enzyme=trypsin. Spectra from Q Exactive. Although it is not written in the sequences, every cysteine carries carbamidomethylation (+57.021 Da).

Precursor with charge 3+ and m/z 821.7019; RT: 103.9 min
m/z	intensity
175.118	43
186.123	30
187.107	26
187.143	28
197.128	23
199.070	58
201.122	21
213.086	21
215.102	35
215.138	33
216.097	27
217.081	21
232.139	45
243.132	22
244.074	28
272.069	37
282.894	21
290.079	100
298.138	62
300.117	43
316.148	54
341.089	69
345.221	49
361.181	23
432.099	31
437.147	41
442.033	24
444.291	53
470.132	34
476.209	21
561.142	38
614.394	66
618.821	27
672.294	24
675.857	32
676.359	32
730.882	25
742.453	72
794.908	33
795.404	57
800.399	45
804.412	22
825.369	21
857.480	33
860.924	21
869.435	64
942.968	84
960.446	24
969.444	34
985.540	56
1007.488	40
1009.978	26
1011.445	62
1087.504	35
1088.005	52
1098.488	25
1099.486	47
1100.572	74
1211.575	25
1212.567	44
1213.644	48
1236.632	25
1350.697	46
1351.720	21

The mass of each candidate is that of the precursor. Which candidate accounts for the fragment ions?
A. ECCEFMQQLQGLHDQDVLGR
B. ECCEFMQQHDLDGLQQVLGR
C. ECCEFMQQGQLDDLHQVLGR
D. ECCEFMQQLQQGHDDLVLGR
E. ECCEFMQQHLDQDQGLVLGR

Result: E, ECCEFMQQHLDQDQGLVLGR. Compare the matched b and y ions: 11 for A, 13 for B, 11 for C, 11 for D and 17 for E.

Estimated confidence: 99%
Peak labels: 175.118 (y1 +R); 232.139 (y2 +G); 345.221 (y3 +L); 444.291 (y4 +V); 614.394 (y6 +GL); 742.453 (y7 +Q); 857.480 (y8 +D); 985.540 (y9 +Q); 1100.572 (y10 +D); 1213.644 (y11 +L); 1350.697 (y12 +H); 675.857 (y12++); 869.435 (y15++ +MQQ); 942.968 (y16++ +F); 1007.488 (y17++ +E); 1087.504 (y18++ +C); 290.079 (b2 +EC); 730.882 (y13-H2O++); 794.908 (y14-H2O++); 795.404 (y14-NH3++); 860.924 (y15-NH3++); 272.069 (b2-H2O); 432.099 (b3-H2O); 561.142 (b4-H2O); 437.147 (internal-CEF); 676.359 (y12++ isotope); 1088.005 (y18++ isotope)